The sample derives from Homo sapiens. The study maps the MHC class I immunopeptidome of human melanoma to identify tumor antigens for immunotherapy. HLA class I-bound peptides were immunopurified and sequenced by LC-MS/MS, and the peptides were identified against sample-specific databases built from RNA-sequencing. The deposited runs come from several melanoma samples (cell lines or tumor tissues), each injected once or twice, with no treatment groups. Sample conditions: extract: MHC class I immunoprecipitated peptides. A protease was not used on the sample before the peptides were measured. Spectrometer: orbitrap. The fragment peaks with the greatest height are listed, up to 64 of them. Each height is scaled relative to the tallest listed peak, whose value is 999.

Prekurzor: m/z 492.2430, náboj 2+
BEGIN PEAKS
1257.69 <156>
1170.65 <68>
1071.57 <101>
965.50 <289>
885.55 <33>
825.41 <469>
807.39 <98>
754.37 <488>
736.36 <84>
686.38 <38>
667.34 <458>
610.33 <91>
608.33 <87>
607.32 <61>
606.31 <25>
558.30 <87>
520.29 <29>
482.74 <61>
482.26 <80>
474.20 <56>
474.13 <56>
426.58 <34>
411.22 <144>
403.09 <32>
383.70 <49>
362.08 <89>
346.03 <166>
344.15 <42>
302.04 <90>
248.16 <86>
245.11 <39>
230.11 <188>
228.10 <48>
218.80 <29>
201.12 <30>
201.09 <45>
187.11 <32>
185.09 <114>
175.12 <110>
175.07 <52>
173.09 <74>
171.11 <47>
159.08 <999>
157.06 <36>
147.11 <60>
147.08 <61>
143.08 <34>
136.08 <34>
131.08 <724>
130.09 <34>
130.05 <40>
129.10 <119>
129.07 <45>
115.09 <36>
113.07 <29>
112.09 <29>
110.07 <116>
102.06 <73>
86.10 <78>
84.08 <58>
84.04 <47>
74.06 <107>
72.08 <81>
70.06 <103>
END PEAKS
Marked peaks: y1 +K (147.11) | y2 +T (248.16) | y3 +Y (411.22) | y4 +A (482.26) | y6 +GA (610.33) | y7 +G (667.34) | y8 +S (754.37) | y9 +A (825.41) | b2 +SA (159.08) | b3 +A (230.11) | y1-H2O (129.10) | y1-NH3 (130.09) | y8-H2O (736.36) | a2 (131.08) | int(AA-CO) (115.09) | int(GA) (129.07) | int(AA) (143.08) | T immonium (74.06) | K-NH3 immonium (84.08) | Y immonium (136.08)
ID: SAASGGAAYTK
Estimated confidence: very high
Modified residues: none
Elemental formula: C41H66N12O16
Calculated mass: 982.4720 Da
Mass error: -0.5 ppm
Cleavages seen: 8 of 10
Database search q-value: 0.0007
Source protein: Thyroid hormone receptor-associated protein 3 (THRAP3, Q9Y2W1)
Protein positions: 336-346
Order taken from the database: S1-A2, G6-A7